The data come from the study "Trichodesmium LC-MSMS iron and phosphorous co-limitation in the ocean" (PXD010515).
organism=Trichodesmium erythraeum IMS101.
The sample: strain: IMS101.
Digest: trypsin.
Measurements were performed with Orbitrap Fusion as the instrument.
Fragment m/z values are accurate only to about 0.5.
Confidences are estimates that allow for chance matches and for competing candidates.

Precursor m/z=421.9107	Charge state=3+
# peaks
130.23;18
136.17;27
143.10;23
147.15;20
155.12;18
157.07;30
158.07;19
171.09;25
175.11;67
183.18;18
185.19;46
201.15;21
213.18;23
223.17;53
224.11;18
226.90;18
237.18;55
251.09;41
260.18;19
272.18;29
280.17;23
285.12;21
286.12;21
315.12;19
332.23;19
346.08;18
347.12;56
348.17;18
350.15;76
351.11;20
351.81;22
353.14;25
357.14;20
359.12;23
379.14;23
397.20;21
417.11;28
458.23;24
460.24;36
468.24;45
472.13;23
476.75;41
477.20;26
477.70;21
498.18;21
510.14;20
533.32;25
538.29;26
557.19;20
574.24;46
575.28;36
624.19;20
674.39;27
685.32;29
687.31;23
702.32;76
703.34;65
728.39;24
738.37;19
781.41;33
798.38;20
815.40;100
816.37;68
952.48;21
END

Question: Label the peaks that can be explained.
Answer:
175.11  y1
347.12  y3
460.24  y4
574.24  y5
702.32  y6
351.81  y6^2+
815.40  y7
952.48  y8
476.75  y8^2+
213.18  b2
157.07  y1-H2O
685.32  y6-NH3
798.38  y7-NH3
185.19  a2
816.37  y7 isotope

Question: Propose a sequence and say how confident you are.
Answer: VIVHIQNLGDR
Confidence in the match: confident, 99%

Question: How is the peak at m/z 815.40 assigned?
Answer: At m/z 815.40 the ion is y7, which denotes the last 7 residues (IQNLGDR), charge 1+.